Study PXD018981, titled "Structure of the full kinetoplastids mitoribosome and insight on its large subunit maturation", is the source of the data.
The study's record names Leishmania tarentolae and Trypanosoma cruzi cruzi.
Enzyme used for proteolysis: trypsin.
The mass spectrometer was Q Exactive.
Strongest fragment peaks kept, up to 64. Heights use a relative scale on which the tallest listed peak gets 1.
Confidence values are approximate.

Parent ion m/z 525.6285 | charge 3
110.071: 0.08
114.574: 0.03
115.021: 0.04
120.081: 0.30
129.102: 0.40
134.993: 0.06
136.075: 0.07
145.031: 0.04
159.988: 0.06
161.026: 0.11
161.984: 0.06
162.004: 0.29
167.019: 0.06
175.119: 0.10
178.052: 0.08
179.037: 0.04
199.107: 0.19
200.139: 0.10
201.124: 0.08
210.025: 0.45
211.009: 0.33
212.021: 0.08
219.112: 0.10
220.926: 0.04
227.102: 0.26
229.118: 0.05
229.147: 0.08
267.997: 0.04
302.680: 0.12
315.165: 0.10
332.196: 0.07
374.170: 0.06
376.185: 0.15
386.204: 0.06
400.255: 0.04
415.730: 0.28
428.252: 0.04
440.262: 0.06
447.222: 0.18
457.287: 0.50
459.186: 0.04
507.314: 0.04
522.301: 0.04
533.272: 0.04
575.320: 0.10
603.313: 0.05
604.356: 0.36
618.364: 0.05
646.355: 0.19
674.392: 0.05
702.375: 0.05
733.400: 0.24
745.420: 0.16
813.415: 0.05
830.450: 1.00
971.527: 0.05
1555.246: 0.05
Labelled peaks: y1 +R 175.119; y4 +PGK 457.287; y4^2 229.147; y5 +F 604.356; y5^2 302.680; y6 +E 733.400; y7 +P 830.450; y7^2 415.730; b2 +AK 200.139; b3 +D 315.165; b4 +I 428.252; b5 +F 575.320; b6 +A 646.355; b7 +V 745.420; b9 +PE 971.527; y4-NH3 440.262; y7-NH3 813.415; a4 400.255; a6 618.364; internal PE-CO 199.107; internal DI-CO 201.124; internal FA 219.112; internal PE 227.102; internal DI 229.118; internal IFA 332.196; internal PEF 374.170; internal DIF 376.185; internal DIFA 447.222; imm(F) 120.081
What it could be:
1) AKDIFAVPEFPGKR [98%]
Elemental formula: C74H115N19O19
Calculated monoisotopic mass: 1573.8617 Da
Error: +1.3 ppm
Intensity explained: 64%
Bond coverage: 10 of 13
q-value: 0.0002